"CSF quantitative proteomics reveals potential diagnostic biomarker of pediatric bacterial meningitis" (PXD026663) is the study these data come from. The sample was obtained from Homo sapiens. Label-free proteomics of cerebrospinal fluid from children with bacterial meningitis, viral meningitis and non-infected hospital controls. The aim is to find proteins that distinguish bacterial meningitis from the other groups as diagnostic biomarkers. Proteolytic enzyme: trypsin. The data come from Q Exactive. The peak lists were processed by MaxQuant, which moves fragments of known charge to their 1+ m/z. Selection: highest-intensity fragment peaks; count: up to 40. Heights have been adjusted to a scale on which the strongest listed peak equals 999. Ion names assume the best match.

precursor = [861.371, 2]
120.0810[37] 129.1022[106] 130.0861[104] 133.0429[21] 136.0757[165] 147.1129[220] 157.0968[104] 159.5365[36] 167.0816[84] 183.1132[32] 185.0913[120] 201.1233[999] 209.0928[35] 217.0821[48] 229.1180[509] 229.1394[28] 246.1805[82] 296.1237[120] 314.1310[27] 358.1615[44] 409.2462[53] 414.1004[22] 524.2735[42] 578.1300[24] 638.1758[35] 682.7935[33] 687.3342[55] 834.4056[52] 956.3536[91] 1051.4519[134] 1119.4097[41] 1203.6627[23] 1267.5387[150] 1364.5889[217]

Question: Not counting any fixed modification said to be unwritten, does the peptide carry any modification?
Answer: Yes. Present: carbamidomethylation on C8.

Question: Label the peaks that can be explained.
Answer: y1 = 147.1129; y2 = 246.1805; y3 = 409.2462; y4 = 524.2735; y5 = 687.3342; y6 = 834.4056; y8 = 1051.4519; y10 = 1267.5387; y11 = 1364.5889; y11++ = 682.7935; b2 = 229.1180; b3 = 358.1615; y1-H2O = 129.1022; y1-NH3 = 130.0861; a2 = 201.1233; internal PS-CO = 157.0968; internal PS-H2O = 167.0816; internal PS = 185.0913; internal SE = 217.0821; imm(F) = 120.0810; imm(C(cam)) = 133.0429; imm(Y) = 136.0757

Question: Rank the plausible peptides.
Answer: DLEPSEGC(+57.02)FYDYVK (0.99)

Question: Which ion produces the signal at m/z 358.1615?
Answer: m/z 358.1615 is labelled b3, which refers to the first 3 residues (DLE), charge 1+.

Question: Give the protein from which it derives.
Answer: Complement C1r subcomponent (C1R, P00736), residues 64 to 77.